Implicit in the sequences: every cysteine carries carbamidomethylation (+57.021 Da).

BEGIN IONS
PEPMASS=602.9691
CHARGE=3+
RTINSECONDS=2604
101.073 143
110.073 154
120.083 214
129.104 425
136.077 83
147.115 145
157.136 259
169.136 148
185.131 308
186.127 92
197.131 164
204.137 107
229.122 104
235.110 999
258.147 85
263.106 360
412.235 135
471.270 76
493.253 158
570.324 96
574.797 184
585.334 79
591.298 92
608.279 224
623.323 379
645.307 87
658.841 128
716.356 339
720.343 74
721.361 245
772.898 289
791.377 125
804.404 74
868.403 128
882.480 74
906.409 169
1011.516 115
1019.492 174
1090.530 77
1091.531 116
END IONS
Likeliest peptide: DFIDAPHEEIIDAHGK - 99%
Mods: none; Chemical formula: C80H119N21O27; Backbone bonds with an ion: 10 of 15; Neutral mass: 1805.885 Da
Marked peaks: imm H = 110.073, imm F = 120.083, y1-18 = 129.104, y1 = 147.115, y2-18 = 186.127, y2 = 204.137, internal-ID = 229.122, a2 = 235.110, b2 = 263.106, y4 = 412.235, y10^2 = 574.797, y11^2 = 623.323, y12^2 = 658.841, y13^2 = 716.356, y14^2 = 772.898, y8 = 882.480, y9 = 1011.516
Probable second peptide in the scan: IALDAEGNWSK, 2+, precursor 602.31. Ions: b2 = 185.131, y5 = 591.298, y6 = 720.343, y7 = 791.377, y8 = 906.409, y9 = 1019.492, y10 = 1090.530

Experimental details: Sample details: material: bacterial cells; medium: meat simulation medium; time: exponential growth phase. The digestion used trypsin. The mass spectrometer used was Q Exactive HF-X, with HCD as the fragmentation method.